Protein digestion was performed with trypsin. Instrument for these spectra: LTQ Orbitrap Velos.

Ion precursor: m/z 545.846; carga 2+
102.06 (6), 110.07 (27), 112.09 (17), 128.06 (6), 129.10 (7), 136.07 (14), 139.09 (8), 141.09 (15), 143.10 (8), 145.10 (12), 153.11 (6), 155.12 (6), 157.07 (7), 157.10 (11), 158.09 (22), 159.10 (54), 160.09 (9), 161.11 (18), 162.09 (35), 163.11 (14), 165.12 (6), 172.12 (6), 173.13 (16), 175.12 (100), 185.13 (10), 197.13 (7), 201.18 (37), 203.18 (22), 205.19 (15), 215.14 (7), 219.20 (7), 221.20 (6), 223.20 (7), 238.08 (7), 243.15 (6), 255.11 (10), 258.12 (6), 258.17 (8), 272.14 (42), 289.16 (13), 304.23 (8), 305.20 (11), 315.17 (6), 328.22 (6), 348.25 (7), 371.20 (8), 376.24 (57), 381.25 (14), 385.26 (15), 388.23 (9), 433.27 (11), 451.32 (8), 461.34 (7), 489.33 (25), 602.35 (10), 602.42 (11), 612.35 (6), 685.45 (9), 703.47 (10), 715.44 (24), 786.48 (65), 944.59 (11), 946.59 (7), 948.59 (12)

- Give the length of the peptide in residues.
  7 residues.

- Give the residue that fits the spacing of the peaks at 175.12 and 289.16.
  Here the gap is 114.04, a match for asparagine (N) with its residue mass of 114.04.

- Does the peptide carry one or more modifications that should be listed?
  Yes. To report: an iTRAQ 8-plex tag on the N-terminus.

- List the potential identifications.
  1. [+304.2054]-ALLTVNR	0.99

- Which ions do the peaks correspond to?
  112.09,R-NH3 immonium
158.09,y1-NH3
175.12,y1
272.14,y2-NH3
289.16,y2
328.22,internal-LLT
348.25,a1
371.20,y3-NH3
376.24,b1
388.23,y3
461.34,a2
489.33,b2
602.35,y5
602.42,b3
685.45,b4-H2O
703.47,b4
715.44,y6

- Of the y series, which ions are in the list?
  y1, y2, y3, y5 and y6.

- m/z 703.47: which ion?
  mz=703.47; ion=b4; description=the first 4 residues (ALLT), charge 1+